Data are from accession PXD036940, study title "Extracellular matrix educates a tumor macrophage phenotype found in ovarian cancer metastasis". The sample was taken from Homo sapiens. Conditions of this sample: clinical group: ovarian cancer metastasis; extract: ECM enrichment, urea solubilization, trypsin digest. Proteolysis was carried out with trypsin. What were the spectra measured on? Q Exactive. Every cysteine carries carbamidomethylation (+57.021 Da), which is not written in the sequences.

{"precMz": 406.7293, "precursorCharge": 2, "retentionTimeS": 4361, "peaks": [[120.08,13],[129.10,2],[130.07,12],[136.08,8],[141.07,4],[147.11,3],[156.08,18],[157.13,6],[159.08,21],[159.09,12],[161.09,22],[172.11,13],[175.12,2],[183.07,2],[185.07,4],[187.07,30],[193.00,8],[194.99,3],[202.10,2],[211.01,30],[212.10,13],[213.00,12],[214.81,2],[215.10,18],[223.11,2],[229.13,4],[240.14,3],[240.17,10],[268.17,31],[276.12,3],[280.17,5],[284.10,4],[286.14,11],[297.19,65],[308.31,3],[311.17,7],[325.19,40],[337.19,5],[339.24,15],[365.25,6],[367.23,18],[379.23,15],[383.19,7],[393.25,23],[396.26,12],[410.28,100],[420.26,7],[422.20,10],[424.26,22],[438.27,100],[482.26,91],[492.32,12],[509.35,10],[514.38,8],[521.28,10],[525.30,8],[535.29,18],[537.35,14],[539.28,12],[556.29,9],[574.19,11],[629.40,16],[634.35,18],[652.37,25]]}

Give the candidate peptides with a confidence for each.
LGPGLVDAA
Assignment confidence: 95%

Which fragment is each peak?
161.09 [y2], 276.12 [y3], 268.17 [b3], 325.19 [b4], 438.27 [b5], 537.35 [b6], 652.37 [b7], 420.26 [b5-H2O], 634.35 [b7-H2O], 240.17 [a3], 297.19 [a4], 410.28 [a5], 509.35 [a6], 212.10 [GPG internal], 286.14 [VDA internal], 367.23 [PGLV internal], 482.26 [PGLVD internal]

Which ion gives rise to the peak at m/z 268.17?
m/z 268.17 is b3: the first 3 residues (LGP), charge 1+.